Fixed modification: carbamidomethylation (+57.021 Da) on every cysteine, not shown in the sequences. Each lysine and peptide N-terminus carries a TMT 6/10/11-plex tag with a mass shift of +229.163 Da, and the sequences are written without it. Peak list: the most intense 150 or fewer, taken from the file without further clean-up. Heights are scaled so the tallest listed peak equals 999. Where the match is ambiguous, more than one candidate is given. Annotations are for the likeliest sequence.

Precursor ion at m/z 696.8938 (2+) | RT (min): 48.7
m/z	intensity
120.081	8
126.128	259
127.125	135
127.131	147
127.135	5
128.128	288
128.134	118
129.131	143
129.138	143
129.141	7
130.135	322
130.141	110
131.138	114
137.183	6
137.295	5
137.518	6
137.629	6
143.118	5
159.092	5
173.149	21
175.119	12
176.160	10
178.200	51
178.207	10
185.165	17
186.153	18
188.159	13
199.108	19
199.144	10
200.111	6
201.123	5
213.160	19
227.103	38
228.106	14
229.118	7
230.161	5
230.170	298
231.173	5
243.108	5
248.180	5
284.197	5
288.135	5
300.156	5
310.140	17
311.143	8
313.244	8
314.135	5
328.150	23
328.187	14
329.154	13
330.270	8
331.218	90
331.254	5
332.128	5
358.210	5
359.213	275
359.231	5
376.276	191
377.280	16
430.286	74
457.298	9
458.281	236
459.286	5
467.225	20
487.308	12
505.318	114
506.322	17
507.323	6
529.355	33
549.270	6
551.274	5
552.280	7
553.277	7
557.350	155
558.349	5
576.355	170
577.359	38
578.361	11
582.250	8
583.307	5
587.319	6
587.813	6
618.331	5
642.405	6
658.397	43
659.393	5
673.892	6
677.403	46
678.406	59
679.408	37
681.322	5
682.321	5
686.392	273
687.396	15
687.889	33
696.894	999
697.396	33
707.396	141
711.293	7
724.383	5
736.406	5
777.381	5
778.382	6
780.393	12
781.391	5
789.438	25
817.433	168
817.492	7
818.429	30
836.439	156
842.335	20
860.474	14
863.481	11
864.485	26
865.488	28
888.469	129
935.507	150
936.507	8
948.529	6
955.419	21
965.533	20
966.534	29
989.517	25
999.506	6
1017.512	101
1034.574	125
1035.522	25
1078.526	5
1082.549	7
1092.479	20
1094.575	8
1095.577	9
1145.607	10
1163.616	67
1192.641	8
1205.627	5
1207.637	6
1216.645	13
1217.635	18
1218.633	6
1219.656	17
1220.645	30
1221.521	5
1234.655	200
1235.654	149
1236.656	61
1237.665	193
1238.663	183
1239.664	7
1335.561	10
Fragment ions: 376.276 y1+ +K, 505.318 y2+ +E, 576.355 y3+ +A, 707.396 y4+ +M, 836.439 y5+ +E, 935.507 y6+ +V, 1034.574 y7+ +V, 359.213 b1+ +E, 458.281 b2+ +V, 557.350 b3+ +V, 686.392 b4+ +E, 817.433 b5+ +M, 888.469 b6+ +A, 1017.512 b7+ +E, 487.308 y2-H2O+, 558.349 y3-H2O+, 999.506 b7-H2O+, 331.218 a1+, 430.286 a2+, 529.355 a3+, 658.397 a4+, 789.438 a5+, 860.474 a6+, 989.517 a7+, 687.889 parent-H2O++, 696.894 parent++, 199.144 internal VV, 201.123 internal VE-CO, 229.118 internal VE, 328.187 internal VVE, 332.128 internal EMA, 230.170 cleaved tag, 126.128 reporter, 127.125 reporter, 127.131 reporter, 127.135 reporter, 128.128 reporter, 128.134 reporter, 129.131 reporter, 129.138 reporter, 129.141 reporter, 130.135 reporter, 130.141 reporter, 131.138 reporter, 231.173 cleaved tag isotope, 377.280 y1+ isotope, 459.286 b2+ isotope, 506.322 y2+ isotope, 507.323 y2+ 2nd isotope, 577.359 y3+ isotope, 578.361 y3+ 2nd isotope, 687.396 b4+ isotope, 697.396 parent++ isotope, 818.429 b5+ isotope, 936.507 y6+ isotope
Best hit: EVVEMAEK 0.99
Modifications: only the fixed ones
Molecular formula: C55[13C]8H107N11[15N]2O19S
Monoisotopic mass: 1391.7736 Da
Precursor mass error: -0.4 ppm
Cleavages seen: 7 of 7
Source protein: Phytanoyl-CoA dioxygenase, peroxisomal (Phyh, O35386)
Measured neutral mass: 1391.773 Da

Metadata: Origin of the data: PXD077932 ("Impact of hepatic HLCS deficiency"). The biological material was derived from Mus musculus. Experimental condition: run type: fraction series; material: liver; genotype: Hlcs floxed; time: 24 h fasted; tmt mix: eGFP-injected control and iCre-injected Hlcs liver knockout; fraction: 17. Enzyme: trypsin. Fragmentation was carried out by HCD, with Orbitrap Fusion Lumos as the instrument.